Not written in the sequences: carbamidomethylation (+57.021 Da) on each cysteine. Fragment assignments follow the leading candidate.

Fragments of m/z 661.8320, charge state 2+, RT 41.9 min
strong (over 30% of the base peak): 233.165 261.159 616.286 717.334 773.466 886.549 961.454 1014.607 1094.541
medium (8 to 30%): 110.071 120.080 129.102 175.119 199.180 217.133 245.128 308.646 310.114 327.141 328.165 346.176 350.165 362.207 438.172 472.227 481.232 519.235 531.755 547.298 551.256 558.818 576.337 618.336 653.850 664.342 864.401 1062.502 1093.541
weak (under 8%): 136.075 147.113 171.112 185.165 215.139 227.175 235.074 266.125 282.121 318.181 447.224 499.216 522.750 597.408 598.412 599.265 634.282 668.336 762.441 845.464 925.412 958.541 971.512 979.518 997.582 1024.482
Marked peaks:
y1 +R 175.119
y4 +PSC 519.235
y5 +P 616.286
y5^2 308.646
y6 +T 717.334
y7 +F 864.401
y8 +P 961.454
y8^2 481.232
y9 +T 1062.502
y9^2 531.755
b2 +FI 261.159
b3 +T 362.207
y5-NH3 599.265
y6-H2O^2 350.165
y8-H2O^2 472.227
y9-H2O^2 522.750
a2 233.165
IT internal 215.139
PF-CO internal 217.133
PF internal 245.128
TPF-H2O internal 328.165
TPF internal 346.176
TPFT internal 447.224
F immonium 120.080
Top hit: FITPFTPPSCR
ID confidence: high
PTMs: only the fixed ones | Matched intensity: 51% | Bond coverage: 7 of 10 | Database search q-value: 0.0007 | Neutral mass: 1321.649 Da
Probable co-eluting peptide: DGHQLILWSVR (2+), giving b3 310.114, b4 438.172, y4 547.298, b5 551.256, b6 664.342, y6 773.466, y7 886.549, y8 1014.607

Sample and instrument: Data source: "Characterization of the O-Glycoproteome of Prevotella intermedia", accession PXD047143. Sample organism: Prevotella intermedia ATCC 25611 = DSM 20706. Experimental condition: strain: ATCC 25611. The digest was prepared with trypsin. Mass spectrometer used: Orbitrap Fusion Lumos.